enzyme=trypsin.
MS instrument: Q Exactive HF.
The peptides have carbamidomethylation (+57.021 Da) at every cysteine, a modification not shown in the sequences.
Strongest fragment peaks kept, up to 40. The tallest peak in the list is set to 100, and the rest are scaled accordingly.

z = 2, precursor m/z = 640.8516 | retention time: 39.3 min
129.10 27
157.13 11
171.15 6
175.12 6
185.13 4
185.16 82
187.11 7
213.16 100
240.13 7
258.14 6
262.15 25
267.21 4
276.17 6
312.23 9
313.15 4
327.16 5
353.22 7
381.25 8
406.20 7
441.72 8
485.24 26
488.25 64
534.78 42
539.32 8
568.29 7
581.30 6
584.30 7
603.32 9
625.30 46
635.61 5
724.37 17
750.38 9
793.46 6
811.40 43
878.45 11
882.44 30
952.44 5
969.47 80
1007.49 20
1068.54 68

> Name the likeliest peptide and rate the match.
IVVSASVHPESR, confident

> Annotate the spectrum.
175.12: y_1 | 185.16: a_2 | 187.11: internal VS | 213.16: b_2 | 240.13: internal VSA-H2O | 258.14: internal VSA | 262.15: y_2 | 312.23: b_3 | 381.25: b_4-H2O | 406.20: y_7++ | 441.72: y_8++ | 485.24: y_9++ | 488.25: y_4 | 534.78: y_10++ | 539.32: b_6-H2O | 584.30: y_11++ | 625.30: y_5 | 724.37: y_6 | 793.46: b_8 | 811.40: y_7 | 882.44: y_8 | 952.44: y_9-NH3 | 969.47: y_9 | 1068.54: y_10
Another precursor seems to contribute: FKEQFGAAATGR (2+), giving 276.17: b_2 | 603.32: y_7 | 750.38: y_8 | 878.45: y_9 | 1007.49: y_10